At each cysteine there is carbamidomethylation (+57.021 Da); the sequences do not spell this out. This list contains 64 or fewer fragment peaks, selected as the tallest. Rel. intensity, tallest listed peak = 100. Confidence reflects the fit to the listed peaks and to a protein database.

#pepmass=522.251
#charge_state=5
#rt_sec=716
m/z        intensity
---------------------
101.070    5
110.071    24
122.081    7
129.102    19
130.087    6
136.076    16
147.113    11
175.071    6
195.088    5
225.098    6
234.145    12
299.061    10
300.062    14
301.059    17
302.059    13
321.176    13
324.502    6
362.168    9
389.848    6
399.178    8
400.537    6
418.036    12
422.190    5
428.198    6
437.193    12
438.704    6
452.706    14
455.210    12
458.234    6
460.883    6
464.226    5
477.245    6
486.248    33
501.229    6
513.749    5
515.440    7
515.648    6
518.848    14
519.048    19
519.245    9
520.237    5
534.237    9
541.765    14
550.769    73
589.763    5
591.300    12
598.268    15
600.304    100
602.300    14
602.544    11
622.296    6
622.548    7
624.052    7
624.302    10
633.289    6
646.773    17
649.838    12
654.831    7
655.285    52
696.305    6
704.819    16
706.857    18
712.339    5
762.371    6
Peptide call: N[Deamidated]SHQNKGHYQNVVEVREEHSSK
Probability correct: 50%
Other possibilities: NSHQN[Deamidated]KGHYQNVVEVREEHSSK (prob. 25%); NSHQ[Deamidated]NKGHYQNVVEVREEHSSK (prob. 15%)
Same sequence; the site is what is uncertain.
Source protein: Semenogelin-1 (SEMG1, P04279); Location: 212-233; Organism: Homo sapiens; Neutral mass: 2606.219 Da
Matched peaks for the first candidate: 600.304 is y10++, 550.769 is y9++, 655.285 is b11++, 486.248 is y8++, 110.071 is immonium H, 519.048 is parent-NH3^5 isotope, 129.102 is y1-H2O, 706.857 is y12++, 646.773 is b11-NH3++, 704.819 is b12++, 136.076 is immonium Y, 598.268 is b10++, 452.706 is b8++, 541.765 is y9-H2O++, 518.848 is parent-NH3^5, 321.176 is y3, 649.838 is y11++, 591.300 is y10-H2O++, 437.193 is b11+++, 234.145 is y2, 147.113 is y1, 519.245 is parent-NH3^5 2nd isotope, 534.237 is b9++, 399.178 is b10+++, 762.371 is y13-NH3++, 696.305 is b12-NH3++, 400.537 is y10+++, 324.502 is y8+++, 458.234 is y4, 130.087 is y1-NH3, 175.071 is a2, 477.245 is y8-H2O++, 225.098 is int SH, 428.198 is y7-NH3++, 195.088 is int GH, 101.070 is immonium Q

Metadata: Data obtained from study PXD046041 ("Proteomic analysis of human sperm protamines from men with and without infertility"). Species: Homo sapiens. The study assesses protamine isoforms and post-translational modifications in human sperm to find how they differ in infertile men with reduced sperm motility or low sperm count. Sperm from fertile normozoospermic men, infertile asthenozoospermic men and infertile oligoasthenoteratozoospermic men were analysed by top-down and bottom-up LC-MS. These bottom-up runs digest gel-isolated protamine bands with trypsin, chymotrypsin or elastase. Sample conditions: material: sperm; extract: acid-extracted protamines, gel bands of protamine 1 and 2. Digested with trypsin. The instrument in this experiment was Orbitrap Fusion Lumos.